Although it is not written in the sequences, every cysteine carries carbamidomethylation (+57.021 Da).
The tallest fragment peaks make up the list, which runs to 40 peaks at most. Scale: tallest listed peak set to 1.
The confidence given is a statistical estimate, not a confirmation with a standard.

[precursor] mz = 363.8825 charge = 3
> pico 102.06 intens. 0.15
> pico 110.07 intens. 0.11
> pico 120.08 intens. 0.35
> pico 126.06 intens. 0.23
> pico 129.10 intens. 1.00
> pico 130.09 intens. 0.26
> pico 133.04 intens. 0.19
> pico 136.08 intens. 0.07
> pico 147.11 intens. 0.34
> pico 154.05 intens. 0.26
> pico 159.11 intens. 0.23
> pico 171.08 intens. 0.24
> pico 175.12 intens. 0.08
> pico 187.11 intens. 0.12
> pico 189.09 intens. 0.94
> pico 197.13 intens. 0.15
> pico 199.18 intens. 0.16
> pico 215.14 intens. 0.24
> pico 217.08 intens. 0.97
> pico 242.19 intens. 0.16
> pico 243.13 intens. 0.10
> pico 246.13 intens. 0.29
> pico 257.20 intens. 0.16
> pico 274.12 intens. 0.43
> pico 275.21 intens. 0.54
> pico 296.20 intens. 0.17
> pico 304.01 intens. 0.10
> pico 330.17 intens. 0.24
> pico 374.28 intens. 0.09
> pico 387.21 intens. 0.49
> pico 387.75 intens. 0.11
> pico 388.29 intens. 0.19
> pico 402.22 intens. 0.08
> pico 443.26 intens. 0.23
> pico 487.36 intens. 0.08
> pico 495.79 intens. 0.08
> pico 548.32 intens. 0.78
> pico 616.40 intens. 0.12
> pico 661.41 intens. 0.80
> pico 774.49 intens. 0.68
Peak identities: 102.06 immonium E, 129.10 y1-H2O, 130.09 y1-NH3, 133.04 immonium C(cam), 147.11 y1, 159.11 a2, 187.11 b2, 257.20 y2-H2O, 275.21 y2, 330.17 SEL internal, 387.21 LLC internal, 387.75 y6++, 388.29 y3, 402.22 CIK internal, 443.26 y7-H2O++, 495.79 y8++, 548.32 y4, 661.41 y5, 774.49 y6
Possible identities:
1) VSELLCIKK | 0.99
Modifications: only the fixed ones
Formula: C48H88N12O14S
Calculated monoisotopic mass: 1088.6264 Da
Mass error: -0.6 ppm
Intensity explained: 55%
Cleavages seen: 8 of 8
From protein: Serine--tRNA ligase (serS, A0AAI8MNJ8)
Position in protein: 14-22
Protein's organism: Helicobacter cinaedi
Order not shown by the fragments: none

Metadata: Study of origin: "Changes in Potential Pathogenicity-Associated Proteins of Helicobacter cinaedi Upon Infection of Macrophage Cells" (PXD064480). The sample material stems from Helicobacter cinaedi CCUG 18818 = ATCC BAA-847. Conditions of this sample: strain: ATCC BAA-847. Proteolytic enzyme: trypsin. Tandem mass spectra were obtained on Q Exactive HF.